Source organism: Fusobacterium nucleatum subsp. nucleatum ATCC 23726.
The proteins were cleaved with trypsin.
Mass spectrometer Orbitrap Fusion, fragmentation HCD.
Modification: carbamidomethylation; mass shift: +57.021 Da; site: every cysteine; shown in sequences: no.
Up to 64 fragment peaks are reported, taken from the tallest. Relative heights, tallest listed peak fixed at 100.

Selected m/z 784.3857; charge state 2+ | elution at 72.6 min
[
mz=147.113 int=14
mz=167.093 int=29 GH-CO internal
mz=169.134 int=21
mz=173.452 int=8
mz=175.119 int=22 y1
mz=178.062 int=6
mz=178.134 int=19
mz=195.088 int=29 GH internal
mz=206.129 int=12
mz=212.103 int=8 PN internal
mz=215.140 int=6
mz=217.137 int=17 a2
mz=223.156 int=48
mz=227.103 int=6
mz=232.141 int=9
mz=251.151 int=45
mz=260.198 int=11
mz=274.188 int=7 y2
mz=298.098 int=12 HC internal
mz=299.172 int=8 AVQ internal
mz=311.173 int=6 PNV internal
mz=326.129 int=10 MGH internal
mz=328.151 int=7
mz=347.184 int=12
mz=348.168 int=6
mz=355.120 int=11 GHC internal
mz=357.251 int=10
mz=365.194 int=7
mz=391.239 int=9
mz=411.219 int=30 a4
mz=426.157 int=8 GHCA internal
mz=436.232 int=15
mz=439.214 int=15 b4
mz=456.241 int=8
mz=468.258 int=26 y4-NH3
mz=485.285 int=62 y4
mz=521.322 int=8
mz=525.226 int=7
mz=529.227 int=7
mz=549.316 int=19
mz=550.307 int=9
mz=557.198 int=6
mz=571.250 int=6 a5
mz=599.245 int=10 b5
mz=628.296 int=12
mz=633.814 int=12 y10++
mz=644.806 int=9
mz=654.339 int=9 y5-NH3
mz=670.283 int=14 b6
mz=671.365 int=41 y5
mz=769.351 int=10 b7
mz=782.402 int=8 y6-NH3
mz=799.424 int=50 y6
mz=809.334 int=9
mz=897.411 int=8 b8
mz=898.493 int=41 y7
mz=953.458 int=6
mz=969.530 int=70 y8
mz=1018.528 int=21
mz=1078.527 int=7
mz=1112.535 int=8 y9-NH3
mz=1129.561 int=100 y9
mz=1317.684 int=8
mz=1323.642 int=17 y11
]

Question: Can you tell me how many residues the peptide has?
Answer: It has 13 residues.

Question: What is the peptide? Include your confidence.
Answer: LMGHCAVQWPNVR (high)